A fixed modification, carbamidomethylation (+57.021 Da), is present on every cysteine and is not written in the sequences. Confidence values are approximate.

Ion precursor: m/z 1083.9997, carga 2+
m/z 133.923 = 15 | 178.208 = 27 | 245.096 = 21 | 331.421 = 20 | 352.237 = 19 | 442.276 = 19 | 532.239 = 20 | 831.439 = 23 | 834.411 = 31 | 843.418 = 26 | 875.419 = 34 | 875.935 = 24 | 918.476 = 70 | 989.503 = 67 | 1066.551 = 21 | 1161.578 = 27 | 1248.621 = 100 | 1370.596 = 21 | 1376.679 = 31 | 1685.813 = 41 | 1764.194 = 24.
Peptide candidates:
  TSAGTPM[+15.9949]EQSTAASSSQSPVAR 0.90
Precursor mass error: -0.5 ppm
Order taken from the database: T1-T5, P6-E8, T11-A12, S15-S18, P19-R22
Peak identities:
ion	m/z
y_13	1248.621
y_9	918.476
y_10	989.503
y_17-CH4SO	1685.813
y_17(2+)	875.419
y_14	1376.679
y_12	1161.578
y_8	831.439
int PM[+15.9949]	245.096
y_4	442.276

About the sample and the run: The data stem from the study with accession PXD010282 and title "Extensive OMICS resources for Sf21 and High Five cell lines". Organisms in this study: Spodoptera frugiperda and Trichoplusia ni. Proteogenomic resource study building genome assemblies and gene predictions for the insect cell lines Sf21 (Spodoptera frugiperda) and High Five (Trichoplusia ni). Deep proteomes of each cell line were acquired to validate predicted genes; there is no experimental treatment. The sample: strain: High Five; material: cells; extract: tryptic peptides, high pH reversed-phase prefractionated; method: MaxQuant Andromeda peak list, HCD FTMS. Protease: trypsin. The software merged each recognised isotope cluster into one peak at charge 1.